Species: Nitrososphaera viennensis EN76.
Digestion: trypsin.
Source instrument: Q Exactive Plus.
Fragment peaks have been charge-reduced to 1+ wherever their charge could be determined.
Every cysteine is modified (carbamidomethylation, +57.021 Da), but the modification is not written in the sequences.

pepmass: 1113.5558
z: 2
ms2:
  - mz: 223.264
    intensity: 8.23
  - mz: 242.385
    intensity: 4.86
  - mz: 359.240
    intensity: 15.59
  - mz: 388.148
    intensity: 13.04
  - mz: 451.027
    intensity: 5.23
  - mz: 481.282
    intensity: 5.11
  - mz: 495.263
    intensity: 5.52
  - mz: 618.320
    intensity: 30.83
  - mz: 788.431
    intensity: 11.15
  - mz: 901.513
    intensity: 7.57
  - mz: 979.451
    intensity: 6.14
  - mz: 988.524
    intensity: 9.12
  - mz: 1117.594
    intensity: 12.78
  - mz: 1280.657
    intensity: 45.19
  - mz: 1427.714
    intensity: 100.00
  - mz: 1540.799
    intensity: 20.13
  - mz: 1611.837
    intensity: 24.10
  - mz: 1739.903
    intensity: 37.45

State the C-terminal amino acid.
R, arginine.

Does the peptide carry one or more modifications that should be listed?
No modifications to list.

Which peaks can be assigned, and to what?
359.240 [y3 +LAR]; 618.320 [y6 +GSD]; 788.431 [y8 +AV]; 901.513 [y9 +L]; 1117.594 [y11 +ES]; 1280.657 [y12 +Y]; 1427.714 [y13 +F]; 1540.799 [y14 +L]; 1611.837 [y15 +A]; 1739.903 [y16 +Q]; 388.148 [b4]; 495.263 [internal-ALFY]

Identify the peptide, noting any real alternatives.
SANDVQALFYESLAVGSDLAR
ID confidence: 0.99
Could also be: none in contention

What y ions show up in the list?
y3, y6, y8, y9, y11, y12, y13, y14, y15 and y16.

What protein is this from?
Putative glycogen debranching enzyme (NVIE_006100, A0A060HGW7), residues 602 to 622.

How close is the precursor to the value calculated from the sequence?
Referenced to the computed m/z of 1113.5555, the error is +0.3 ppm.